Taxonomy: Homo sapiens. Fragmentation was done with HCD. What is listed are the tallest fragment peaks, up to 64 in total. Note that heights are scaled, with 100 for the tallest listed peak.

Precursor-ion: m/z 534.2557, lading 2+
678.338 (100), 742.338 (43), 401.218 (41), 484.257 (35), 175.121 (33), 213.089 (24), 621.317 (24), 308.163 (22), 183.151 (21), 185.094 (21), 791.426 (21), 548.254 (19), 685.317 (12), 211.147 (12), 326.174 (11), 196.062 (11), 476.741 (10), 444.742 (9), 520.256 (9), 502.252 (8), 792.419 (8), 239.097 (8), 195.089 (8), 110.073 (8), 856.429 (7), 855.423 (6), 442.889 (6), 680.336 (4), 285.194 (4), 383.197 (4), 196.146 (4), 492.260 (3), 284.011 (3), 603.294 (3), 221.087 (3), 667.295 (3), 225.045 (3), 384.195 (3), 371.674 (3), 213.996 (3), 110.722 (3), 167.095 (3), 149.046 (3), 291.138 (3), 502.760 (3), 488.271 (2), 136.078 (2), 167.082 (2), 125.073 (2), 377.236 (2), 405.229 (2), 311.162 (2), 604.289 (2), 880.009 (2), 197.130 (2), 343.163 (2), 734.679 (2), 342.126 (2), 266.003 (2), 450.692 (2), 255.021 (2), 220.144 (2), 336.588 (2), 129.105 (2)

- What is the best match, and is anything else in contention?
  DPLGHM(ox)PER [confident, 99%]

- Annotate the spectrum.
  y1 175.12, y3 401.22, y4 548.25, y5 685.32, y5 2+ 343.16, y6 742.34, y6 2+ 371.67, y7 855.42, y8 2+ 476.74, b2 213.09, b3 326.17, b4 383.20, b5 520.26, b6 667.30, y3-NH3 384.20, y4-CH4SO 484.26, y5-CH4SO 621.32, y5-CH4SO 2+ 311.16, y6-CH4SO 678.34, y7-CH4SO 791.43, y8-CH4SO 2+ 444.74, b3-H2O 308.16, b6-CH4SO 603.29, a2 185.09, a5 492.26, int(GH-CO) 167.10, int(PL-CO) 183.15, int(GH) 195.09, int(PL) 211.15, int(GHM(ox)) 342.13, int(PLGH) 405.23, immonium H 110.07

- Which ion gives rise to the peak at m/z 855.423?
  m/z 855.423 corresponds to y7, i.e. the last 7 residues (LGHMPER), charge 1+.

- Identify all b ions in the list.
  b2, b3, b4, b5 and b6.